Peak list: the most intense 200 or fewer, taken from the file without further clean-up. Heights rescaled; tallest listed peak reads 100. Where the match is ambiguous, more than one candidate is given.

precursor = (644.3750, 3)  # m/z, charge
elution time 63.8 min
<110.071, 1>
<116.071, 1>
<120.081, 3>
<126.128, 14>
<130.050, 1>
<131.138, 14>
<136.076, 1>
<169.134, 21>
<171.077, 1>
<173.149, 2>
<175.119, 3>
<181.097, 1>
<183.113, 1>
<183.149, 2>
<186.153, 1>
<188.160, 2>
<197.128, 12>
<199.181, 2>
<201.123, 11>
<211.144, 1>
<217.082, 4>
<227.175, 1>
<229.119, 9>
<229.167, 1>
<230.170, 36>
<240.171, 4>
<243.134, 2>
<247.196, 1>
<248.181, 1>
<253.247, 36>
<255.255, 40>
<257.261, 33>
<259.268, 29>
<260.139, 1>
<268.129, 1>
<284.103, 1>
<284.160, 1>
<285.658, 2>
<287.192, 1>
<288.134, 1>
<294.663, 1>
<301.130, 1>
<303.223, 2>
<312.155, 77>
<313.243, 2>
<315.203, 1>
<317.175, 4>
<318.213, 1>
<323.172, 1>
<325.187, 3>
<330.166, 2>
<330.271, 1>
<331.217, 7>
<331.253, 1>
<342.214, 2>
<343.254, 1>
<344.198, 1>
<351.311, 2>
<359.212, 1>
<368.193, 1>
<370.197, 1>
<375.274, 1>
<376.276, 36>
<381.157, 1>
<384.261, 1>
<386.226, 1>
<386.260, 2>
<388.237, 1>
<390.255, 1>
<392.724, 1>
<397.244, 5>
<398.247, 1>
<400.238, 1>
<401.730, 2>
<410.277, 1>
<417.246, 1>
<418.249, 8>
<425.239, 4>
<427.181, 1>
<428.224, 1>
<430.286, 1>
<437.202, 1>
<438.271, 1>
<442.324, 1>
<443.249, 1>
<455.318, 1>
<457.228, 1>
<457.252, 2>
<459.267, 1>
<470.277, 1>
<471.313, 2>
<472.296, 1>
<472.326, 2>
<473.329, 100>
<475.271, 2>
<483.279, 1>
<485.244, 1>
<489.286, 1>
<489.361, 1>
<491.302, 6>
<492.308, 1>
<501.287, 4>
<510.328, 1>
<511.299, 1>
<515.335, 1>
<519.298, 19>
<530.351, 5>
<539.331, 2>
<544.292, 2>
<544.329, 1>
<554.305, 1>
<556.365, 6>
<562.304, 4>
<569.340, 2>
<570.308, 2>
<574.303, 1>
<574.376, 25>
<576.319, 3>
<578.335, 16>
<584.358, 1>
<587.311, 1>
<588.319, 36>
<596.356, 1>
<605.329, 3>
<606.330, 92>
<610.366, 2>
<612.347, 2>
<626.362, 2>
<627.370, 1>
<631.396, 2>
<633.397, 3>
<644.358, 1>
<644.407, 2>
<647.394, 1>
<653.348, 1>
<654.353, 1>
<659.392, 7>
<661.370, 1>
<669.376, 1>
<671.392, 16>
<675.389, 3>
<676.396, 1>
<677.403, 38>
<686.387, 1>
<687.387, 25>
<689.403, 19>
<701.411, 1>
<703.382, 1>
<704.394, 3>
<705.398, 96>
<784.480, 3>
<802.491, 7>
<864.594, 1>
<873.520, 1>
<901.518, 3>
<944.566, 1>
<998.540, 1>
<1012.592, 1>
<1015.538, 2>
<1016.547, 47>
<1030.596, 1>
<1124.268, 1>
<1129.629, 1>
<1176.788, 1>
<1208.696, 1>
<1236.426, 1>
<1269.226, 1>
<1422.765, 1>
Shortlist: {"[TMT6plex]-TSTSVPVDILDTPK[TMT6plex]": 0.99}
PTMs: a TMT 6/10/11-plex tag on the N-terminus and a TMT 6/10/11-plex tag on K14; Chemical formula: C80[13C]8H149N17[15N]2O28; Calculated monoisotopic mass: 1930.1029 Da; Precursor mass error: +0.2 ppm; Backbone bonds with an ion: 12 of 13; Measured neutral mass: 1930.103 Da; Order not fixed by the main ion series: P6-V7
Annotated peaks: 126.128 [tag reporter], 131.138 [tag reporter], 169.134 [int. VP-CO], 197.128 [int. VP], 199.181 [int. IL-CO], 201.123 [int. DI-CO], 217.082 [int. DT], 227.175 [int. IL], 229.119 [int. DI], 230.170 [cleaved tag], 284.160 [int. SVP], 303.223 [a_1], 312.155 [int. PVD], 330.166 [int. LDT], 331.217 [b_1], 376.276 [y_1], 390.255 [a_2], 400.238 [b_2-H2O], 418.249 [b_2], 425.239 [int. PVDI], 443.249 [int. ILDT], 455.318 [y_2-H2O], 457.228 [int. DILD], 473.329 [y_2], 491.302 [a_3], 492.308 [a_3 iso1], 501.287 [b_3-H2O], 519.298 [b_3], 556.365 [y_3-H2O], 574.376 [y_3], 578.335 [a_4], 588.319 [b_4-H2O], 606.330 [b_4], 653.348 [int. PVDILD], 671.392 [y_4-H2O], 677.403 [a_5], 687.387 [b_5-H2O], 689.403 [y_4], 705.398 [b_5], 784.480 [y_5-H2O], 802.491 [y_5], 873.520 [a_7], 901.518 [b_7], 998.540 [b_8-H2O], 1012.592 [y_7-H2O], 1016.547 [b_8], 1030.596 [y_7], 1129.629 [b_9]

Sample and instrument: Source organism: Lathyrus oleraceus subsp. oleraceus. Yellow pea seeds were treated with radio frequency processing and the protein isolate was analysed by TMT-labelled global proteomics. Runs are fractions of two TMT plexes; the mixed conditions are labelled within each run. Recorded for this sample: material: seed protein isolate. enzyme=trypsin. The spectra were recorded on Q Exactive.